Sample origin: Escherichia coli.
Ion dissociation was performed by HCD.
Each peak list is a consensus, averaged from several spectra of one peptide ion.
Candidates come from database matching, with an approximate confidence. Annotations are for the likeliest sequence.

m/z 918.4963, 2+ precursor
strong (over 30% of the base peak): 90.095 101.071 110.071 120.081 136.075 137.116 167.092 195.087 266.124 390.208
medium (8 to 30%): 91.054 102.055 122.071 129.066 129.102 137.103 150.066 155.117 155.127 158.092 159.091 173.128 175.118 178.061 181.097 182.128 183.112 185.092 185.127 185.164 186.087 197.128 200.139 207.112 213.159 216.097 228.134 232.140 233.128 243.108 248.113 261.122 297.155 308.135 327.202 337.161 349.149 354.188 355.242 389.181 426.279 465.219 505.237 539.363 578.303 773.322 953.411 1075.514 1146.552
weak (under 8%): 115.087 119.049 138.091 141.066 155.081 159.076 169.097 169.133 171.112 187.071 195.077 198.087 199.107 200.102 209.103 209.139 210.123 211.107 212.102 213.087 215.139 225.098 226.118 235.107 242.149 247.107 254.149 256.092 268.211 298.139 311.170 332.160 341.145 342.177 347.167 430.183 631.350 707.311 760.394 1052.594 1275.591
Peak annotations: 195.087 (b2), 136.075 (imm. Y), 266.124 (b3), 110.071 (imm. H), 101.071 (imm. Q), 167.092 (a2), 137.116 (y1-H2O), 155.127 (y1), 337.161 (b4), 465.219 (b5), 248.113 (b3-H2O), 426.279 (y4), 539.363 (y5), 355.242 (y3), 578.303 (b6), 505.237 (YNQV internal), 268.211 (y2), 342.177 (NQV internal)
Candidates, best first:
1) GHAAQLSQYNQVLASLK(+8) (99%)
Calculated mass: 1834.9781 Da; Protein's organism: Escherichia coli